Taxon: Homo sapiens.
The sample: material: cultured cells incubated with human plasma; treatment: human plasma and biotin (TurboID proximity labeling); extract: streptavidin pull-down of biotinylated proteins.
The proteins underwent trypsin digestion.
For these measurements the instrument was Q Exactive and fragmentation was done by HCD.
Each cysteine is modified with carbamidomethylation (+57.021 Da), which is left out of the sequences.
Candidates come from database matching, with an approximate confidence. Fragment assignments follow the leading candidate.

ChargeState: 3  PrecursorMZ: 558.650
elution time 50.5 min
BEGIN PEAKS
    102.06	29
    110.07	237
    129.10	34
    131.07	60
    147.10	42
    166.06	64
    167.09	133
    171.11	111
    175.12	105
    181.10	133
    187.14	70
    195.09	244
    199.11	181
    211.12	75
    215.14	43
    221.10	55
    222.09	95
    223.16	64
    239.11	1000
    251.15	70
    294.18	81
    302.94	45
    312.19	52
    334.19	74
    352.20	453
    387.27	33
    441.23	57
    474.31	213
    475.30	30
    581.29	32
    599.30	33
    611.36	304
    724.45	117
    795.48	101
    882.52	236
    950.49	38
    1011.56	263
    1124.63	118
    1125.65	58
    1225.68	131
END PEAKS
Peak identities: 175.12 -> y1 +R | 387.27 -> y3 +VL | 474.31 -> y4 +S | 611.36 -> y5 +H | 724.45 -> y6 +I | 795.48 -> y7 +A | 882.52 -> y8 +S | 1011.56 -> y9 +E | 1124.63 -> y10 +I | 1225.68 -> y11 +T | 239.11 -> b2 +TH | 352.20 -> b3 +L | 950.49 -> b9 | 221.10 -> b2-H2O | 334.19 -> b3-H2O | 211.12 -> a2 | 171.11 -> int(PT-CO) | 181.10 -> int(PT-H2O) | 187.14 -> int(TI-CO) | 199.11 -> int(PT) | 215.14 -> int(TI) | 223.16 -> int(HL-CO) | 251.15 -> int(HL) | 294.18 -> int(LPT-H2O) | 312.19 -> int(LPT) | 441.23 -> int(PTIE) | 599.30 -> int(PTIESA) | 102.06 -> E immonium | 110.07 -> H immonium
First choice: THLPTIESAIHSVLR
Estimated probability: 99%
Modifications: none; Elemental formula: C74H124N22O22; Calculated monoisotopic mass: 1672.9261 Da; Backbone bonds with an ion: 12 of 14; Species: Homo sapiens; Neutral mass: 1672.928 Da; Order taken from the database: T1-H2, V13-L14